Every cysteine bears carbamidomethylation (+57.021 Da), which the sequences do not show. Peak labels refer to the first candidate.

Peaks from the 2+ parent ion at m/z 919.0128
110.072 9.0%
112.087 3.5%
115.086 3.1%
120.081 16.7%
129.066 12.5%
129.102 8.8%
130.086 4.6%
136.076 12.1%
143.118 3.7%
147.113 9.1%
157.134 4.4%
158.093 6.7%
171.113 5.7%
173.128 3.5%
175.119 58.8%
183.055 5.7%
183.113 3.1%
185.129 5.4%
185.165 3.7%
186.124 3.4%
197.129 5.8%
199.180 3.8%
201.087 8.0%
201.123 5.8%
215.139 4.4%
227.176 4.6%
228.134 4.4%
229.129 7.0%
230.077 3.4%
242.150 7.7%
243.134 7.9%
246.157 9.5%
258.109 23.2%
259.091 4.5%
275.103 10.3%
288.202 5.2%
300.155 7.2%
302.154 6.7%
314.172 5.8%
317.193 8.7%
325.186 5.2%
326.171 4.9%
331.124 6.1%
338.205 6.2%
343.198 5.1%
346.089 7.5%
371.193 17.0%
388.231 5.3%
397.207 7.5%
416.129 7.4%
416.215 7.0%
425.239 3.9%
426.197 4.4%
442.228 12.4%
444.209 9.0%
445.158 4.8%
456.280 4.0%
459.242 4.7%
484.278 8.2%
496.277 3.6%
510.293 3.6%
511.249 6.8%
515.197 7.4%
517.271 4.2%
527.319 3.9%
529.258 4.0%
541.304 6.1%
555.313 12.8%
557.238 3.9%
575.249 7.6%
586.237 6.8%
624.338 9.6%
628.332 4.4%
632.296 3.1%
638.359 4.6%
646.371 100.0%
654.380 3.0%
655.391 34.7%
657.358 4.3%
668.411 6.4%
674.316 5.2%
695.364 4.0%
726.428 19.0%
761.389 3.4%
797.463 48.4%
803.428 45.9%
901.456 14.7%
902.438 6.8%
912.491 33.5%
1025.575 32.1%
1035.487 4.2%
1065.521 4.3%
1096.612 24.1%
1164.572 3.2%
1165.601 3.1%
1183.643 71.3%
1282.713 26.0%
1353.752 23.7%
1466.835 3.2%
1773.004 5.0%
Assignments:
y1 +R 175.12
y2 +A 246.16
y3 +A 317.19
y4 +A 388.23
y7 +PAV 655.39
y8 +A 726.43
y9 +A 797.46
y10 +D 912.49
y11 +L 1025.58
y12 +A 1096.61
y13 +S 1183.64
y14 +V 1282.71
y15 +A 1353.75
y16 +L 1466.84
b2 +GA 129.07
b3 +E 258.11
b4 +L 371.19
b5 +L 484.28
b6 +A 555.31
b7 +V 654.38
y1-NH3 158.09
y2-NH3 229.13
y7-NH3 638.36
a4 343.20
a5 456.28
a6 527.32
internal AV-CO 143.12
internal LA-CO 157.13
internal AV 171.11
internal LA 185.13
internal LL-CO 199.18
internal AE 201.09
internal EL-CO 215.14
internal LL 227.18
internal AVA 242.15
internal EL 243.13
internal ALD 300.16
internal AEL 314.17
Imm-R-NH3 112.09
What it could be:
1. GAELLAVSALDAAPAVAAAR [99%]
Share of listed intensity explained: 54%; Bond coverage: 16 of 19; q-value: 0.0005; Order taken from the database: G1-A2, P14-V16

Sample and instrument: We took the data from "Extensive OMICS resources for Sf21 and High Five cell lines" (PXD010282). The study covers Spodoptera frugiperda and Trichoplusia ni. Sample details: strain: Sf21; material: cells; extract: tryptic peptides, high pH reversed-phase prefractionated; method: MaxQuant Andromeda peak list, HCD FTMS. Digested with trypsin. These are deconvoluted peaks, so an ion of higher charge, the precursor included, can appear at its 1+ m/z.